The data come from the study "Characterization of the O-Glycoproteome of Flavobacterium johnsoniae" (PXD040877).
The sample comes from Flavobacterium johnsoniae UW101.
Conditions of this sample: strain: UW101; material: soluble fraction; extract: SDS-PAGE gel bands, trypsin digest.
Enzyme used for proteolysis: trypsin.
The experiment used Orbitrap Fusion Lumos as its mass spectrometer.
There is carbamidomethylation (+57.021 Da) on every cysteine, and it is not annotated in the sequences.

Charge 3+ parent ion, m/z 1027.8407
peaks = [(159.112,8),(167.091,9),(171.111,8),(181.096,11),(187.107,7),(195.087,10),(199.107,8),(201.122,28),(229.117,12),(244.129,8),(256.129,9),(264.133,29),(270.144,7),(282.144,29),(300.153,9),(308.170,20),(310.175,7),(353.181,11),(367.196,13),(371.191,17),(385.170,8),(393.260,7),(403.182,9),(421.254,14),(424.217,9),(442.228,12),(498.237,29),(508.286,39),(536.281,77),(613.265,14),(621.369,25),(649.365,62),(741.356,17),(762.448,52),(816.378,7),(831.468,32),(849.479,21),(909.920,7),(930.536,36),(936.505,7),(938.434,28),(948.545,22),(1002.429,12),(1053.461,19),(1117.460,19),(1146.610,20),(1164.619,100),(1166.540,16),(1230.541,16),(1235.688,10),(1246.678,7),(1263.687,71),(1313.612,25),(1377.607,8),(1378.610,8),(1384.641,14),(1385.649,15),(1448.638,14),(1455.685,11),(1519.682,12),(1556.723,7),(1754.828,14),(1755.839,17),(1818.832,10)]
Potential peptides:
1. DIIGHILSVTDVPTTAAFLDNM(ox)KDMGYK, probability 0.99
Modified residues: oxidation on M22 | Calculated monoisotopic mass: 3080.5199 Da | Precursor mass error: -6.4 ppm | Matched intensity: 89% | Bond coverage: 19 of 27 | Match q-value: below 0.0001 | Taxon: Flavobacterium johnsoniae | Precursor neutral mass: 3080.500 Da
Peak identities: 159.112 int. SV-CO; 167.091 int. GH-CO; 171.111 int. IG; 181.096 int. PT-H2O; 187.107 int. SV; 195.087 int. GH; 199.107 int. PT; 201.122 a2; 229.117 b2; 244.129 int. KD; 282.144 int. PTT-H2O; 300.153 int. PTT; 308.170 int. IGH; 310.175 y2; 367.196 y3; 371.191 int. PTTA; 403.182 int. SVTD; 421.254 int. IIGH; 442.228 int. PTTAA; 498.237 y4; 508.286 a5; 536.281 b5; 613.265 y5; 621.369 a6; 649.365 b6; 741.356 y6; 762.448 b7; 831.468 b8-H2O; 849.479 b8; 909.920 y16 2+; 930.536 b9-H2O; 938.434 y8-CH4SO; 948.545 b9; 1002.429 y8; 1053.461 y9-CH4SO; 1117.460 y9; 1146.610 b11-H2O; 1164.619 b11; 1166.540 y10-CH4SO; 1230.541 y10; 1235.688 a12; 1263.687 b12; 1313.612 y11-CH4SO; 1377.607 y11; 1378.610 y11 isotope; 1448.638 y12; 1455.685 y13-CH4SO; 1519.682 y13; 1754.828 y16-CH4SO; 1755.839 y16-CH4SO isotope; 1818.832 y16